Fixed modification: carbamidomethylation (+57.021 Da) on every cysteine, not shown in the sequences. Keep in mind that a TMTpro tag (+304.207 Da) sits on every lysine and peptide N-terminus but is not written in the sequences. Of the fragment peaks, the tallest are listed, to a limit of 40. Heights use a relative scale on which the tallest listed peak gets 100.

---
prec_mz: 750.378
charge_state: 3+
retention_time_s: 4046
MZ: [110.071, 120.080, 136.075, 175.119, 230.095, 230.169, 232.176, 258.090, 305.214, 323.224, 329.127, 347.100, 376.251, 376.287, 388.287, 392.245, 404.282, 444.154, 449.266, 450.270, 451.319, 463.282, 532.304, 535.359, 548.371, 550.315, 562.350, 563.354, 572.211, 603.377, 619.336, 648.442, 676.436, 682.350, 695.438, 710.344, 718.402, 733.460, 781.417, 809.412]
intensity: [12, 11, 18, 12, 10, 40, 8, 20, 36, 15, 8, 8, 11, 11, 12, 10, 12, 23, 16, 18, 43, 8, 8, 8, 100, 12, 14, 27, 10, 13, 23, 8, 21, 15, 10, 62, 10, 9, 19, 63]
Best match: SASCVPCADQSSFPK
Match confidence: near certain, 99%
Monoisotopic mass: 2248.1113 Da | Backbone bonds with an ion: 8 of 14 | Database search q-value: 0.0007 | From protein: Serotransferrin (TF, Q29443) | Protein positions: 173-187 | Observed mass: 2248.112 Da
Peak assignments: {"F immonium": 120.08, "PC-CO internal": 230.10, "PC internal": 258.09, "tag ion": 305.21, "PCA internal": 329.13, "CAD internal": 347.10, "b1": 392.25, "PCAD internal": 444.15, "y1": 451.32, "b2": 463.28, "b3-H2O": 532.30, "y2": 548.37, "b3": 550.32, "PCADQ internal": 572.21, "a4": 682.35, "y3": 695.44, "b4": 710.34, "a5": 781.42, "b5": 809.41}

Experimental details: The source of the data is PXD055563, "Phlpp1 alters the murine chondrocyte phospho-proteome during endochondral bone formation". The origin of the sample is Mus musculus. Conditions of this sample: material: chondrocytes; extract: total protein (unenriched); fraction: 03. The proteins were cleaved with trypsin. The instrument used was Orbitrap Fusion Lumos.